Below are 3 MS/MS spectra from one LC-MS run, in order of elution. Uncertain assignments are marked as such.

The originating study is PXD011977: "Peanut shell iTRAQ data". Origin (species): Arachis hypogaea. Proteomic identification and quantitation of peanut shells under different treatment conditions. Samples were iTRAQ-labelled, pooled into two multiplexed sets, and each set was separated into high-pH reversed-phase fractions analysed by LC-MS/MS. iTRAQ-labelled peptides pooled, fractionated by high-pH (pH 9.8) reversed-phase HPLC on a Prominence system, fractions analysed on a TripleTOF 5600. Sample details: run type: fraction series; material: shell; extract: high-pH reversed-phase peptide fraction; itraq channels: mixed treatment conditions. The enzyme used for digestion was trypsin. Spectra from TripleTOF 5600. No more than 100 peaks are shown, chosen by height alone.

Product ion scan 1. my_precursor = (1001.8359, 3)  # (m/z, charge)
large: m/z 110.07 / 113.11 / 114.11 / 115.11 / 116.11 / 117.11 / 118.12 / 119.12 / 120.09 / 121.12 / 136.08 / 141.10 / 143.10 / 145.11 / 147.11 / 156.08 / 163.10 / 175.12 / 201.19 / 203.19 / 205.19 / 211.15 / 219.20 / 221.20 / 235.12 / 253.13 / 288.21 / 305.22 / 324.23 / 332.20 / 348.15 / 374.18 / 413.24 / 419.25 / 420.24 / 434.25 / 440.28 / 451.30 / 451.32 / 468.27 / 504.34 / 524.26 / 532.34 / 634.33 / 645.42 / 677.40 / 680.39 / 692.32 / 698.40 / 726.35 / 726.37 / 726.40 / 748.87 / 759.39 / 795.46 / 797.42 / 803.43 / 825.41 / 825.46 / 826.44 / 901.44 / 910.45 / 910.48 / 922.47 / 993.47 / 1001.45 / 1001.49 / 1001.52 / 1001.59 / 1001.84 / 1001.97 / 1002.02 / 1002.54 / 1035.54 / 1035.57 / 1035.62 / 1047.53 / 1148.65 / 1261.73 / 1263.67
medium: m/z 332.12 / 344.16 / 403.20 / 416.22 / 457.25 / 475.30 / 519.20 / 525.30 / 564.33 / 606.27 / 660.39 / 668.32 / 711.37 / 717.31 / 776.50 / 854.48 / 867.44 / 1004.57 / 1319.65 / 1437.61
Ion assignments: 110.07 is Imm-H; 113.11 is tag reporter; 114.11 is tag reporter; 115.11 is tag reporter; 116.11 is tag reporter; 117.11 is tag reporter; 118.12 is tag reporter; 119.12 is tag reporter; 121.12 is tag reporter; 136.08 is Imm-Y; 324.23 is int. PLL; 332.20 is y3-NH3^2+; 440.28 is a1; 451.32 is y1; 468.27 is b1; 524.26 is y6^2+; 525.30 is b2; 726.37 is b4; 748.87 is y10^2+; 795.46 is y4; 910.48 is y5; 1001.84 is parent^3+; 1035.57 is b7; 1047.53 is y6; 1148.65 is b8; 1261.73 is b9
First choice: [+304.2054]-YGSNVPLLLMN[+0.9840]SFNTHDDTQK[+304.2054]
Reliability: 55%
Other candidates: [+304.2054]-YGSNVPLLLMNSFNTHDDTQK[+304.2054] as its M+1 isotope (confidence 25%); [+304.2054]-YGSNVPLLLMNSFN[+0.9840]THDDTQK[+304.2054] (confidence 10%)

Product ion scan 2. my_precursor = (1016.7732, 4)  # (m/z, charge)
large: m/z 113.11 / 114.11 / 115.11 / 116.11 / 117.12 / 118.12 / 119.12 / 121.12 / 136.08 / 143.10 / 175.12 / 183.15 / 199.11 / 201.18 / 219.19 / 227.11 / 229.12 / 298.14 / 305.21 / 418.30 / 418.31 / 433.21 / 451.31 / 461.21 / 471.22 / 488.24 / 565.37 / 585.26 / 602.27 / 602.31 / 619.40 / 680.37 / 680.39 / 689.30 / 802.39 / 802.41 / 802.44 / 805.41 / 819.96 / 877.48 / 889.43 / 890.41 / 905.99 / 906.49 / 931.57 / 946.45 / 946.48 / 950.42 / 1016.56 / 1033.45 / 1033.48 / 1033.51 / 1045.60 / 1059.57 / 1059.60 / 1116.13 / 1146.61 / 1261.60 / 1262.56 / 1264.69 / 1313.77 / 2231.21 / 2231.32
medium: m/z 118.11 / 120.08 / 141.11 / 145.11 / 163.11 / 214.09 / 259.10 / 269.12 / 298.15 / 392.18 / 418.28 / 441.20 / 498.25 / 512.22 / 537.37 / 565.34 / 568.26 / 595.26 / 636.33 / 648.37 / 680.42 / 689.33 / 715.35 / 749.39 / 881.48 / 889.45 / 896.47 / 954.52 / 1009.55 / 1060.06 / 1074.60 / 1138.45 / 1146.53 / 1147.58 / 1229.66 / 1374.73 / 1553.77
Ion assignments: 113.11 is tag reporter; 114.11 is tag reporter; 115.11 is tag reporter; 116.11 is tag reporter; 117.12 is tag reporter; 118.11 is tag reporter; 118.12 is tag reporter; 119.12 is tag reporter; 121.12 is tag reporter; 136.08 is Imm-Y; 175.12 is y1; 269.12 is int. NGP; 418.30 is b1; 471.22 is y4-NH3; 488.24 is y4; 537.37 is a2; 565.37 is b2; 585.26 is y5-NH3; 648.37 is b7-H2O^2+; 680.39 is b3; 802.41 is y7; 819.96 is b10^2+; 881.48 is b6; 889.43 is y8; 946.45 is y9; 1033.48 is y10; 1147.58 is y22-H2O^2+; 1261.60 is y12; 1313.77 is b7
First choice: [+304.2054]-IFN[+0.9840]GSGK[+304.2054]PIDNGPPILPEAYLDISGSSINPSER
Reliability: 90%
Chemical formula: C167[13C]14H287N45[15N]2O58
Theoretical neutral mass: 4063.1363 Da
Error: -17.9 ppm
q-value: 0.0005

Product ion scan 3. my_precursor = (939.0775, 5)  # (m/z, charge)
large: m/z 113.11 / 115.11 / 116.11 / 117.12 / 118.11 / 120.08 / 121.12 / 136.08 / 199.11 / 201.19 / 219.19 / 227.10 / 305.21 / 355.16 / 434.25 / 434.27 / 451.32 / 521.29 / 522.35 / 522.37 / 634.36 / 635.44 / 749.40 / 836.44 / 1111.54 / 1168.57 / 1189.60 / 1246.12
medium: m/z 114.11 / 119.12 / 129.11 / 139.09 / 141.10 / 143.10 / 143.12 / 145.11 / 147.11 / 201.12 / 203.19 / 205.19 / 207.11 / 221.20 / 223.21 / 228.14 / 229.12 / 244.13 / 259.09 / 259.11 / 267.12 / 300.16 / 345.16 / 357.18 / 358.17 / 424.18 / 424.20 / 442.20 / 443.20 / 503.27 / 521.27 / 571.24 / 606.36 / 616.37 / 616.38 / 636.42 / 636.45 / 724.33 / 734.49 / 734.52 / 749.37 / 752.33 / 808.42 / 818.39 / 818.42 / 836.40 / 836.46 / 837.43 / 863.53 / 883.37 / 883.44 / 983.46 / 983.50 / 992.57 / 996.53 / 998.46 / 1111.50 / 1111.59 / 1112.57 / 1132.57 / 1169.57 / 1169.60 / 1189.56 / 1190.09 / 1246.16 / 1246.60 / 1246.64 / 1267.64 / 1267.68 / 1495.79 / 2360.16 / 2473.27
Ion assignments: 113.11 is tag reporter; 114.11 is tag reporter; 115.11 is tag reporter; 116.11 is tag reporter; 117.12 is tag reporter; 118.11 is tag reporter; 119.12 is tag reporter; 136.08 is Imm-Y; 201.12 is int. SI; 259.09 is int. EE; 300.16 is int. GIE; 305.21 is cleaved tag; 357.18 is int. GGIE; 434.25 is b1; 451.32 is y1; 503.27 is b2-H2O; 521.29 is b2; 522.35 is y2; 616.37 is b3-H2O; 634.36 is b3; 635.44 is y3; 734.52 is y4; 749.40 is b4; 752.33 is int. PEQSFY; 818.42 is b5-H2O; 836.44 is b5; 983.50 is b6; 1111.54 is b7; 1168.57 is b8; 1169.57 is b8 isotope; 1189.60 is b16^2+; 1246.16 is b17^2+; 1267.64 is b9; 1495.79 is b11; 2360.16 is b16-H2O; 2473.27 is b17-H2O
First choice: [+304.2054]-ESIN[+0.9840]SFQGVLDGK[+304.2054]YDDLPEQSFYMVGGIEEVIAK[+304.2054]
Reliability: 90%
Chemical formula: C190[13C]21H328N47[15N]3O67S
Theoretical neutral mass: 4690.4132 Da
Error: -13.2 ppm
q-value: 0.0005